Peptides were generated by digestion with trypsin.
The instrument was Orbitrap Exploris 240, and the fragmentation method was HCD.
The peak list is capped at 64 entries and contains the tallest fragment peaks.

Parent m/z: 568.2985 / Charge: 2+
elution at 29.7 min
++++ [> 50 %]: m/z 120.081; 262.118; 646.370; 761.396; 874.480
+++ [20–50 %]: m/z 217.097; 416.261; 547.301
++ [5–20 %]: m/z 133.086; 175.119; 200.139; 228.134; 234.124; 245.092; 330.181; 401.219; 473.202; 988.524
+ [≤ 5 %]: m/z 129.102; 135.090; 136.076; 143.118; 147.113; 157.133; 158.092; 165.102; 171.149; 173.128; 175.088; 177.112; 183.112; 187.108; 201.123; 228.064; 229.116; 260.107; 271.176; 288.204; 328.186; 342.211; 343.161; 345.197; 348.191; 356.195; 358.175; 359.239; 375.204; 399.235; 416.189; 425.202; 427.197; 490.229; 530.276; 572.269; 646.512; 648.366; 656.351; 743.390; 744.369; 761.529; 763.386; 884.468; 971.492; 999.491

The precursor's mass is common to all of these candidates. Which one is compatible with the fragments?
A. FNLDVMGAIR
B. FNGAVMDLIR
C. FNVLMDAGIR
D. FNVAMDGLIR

A - FNLDVMGAIR.

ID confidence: 99%
Peak labels: 120.081 = immonium F | 761.396 = y7 | 262.118 = b2 | 874.480 = y8 | 646.370 = y6 | 547.301 = y5 | 416.261 = y4 | 245.092 = b2-NH3 | 175.119 = y1 | 988.524 = y9 | 234.124 = a2 | 473.202 = b4-NH3 | 200.139 = internal-NL-CO | 228.134 = internal-NL | 490.229 = b4 | 343.161 = internal-NLD | 271.176 = y2-NH3 | 971.492 = y9-NH3 | 530.276 = y5-NH3 | 358.175 = b3-NH3 | 375.204 = b3 | 260.107 = internal-MGA | 399.235 = y4-NH3 | 229.116 = internal-LD | 201.123 = internal-LD-CO | 744.369 = y7-NH3 | 288.204 = y2 | 359.239 = y3 | 328.186 = internal-LDV | 158.092 = y1-NH3 | 342.211 = y3-NH3 | 743.390 = y7-H2O | 572.269 = b5-NH3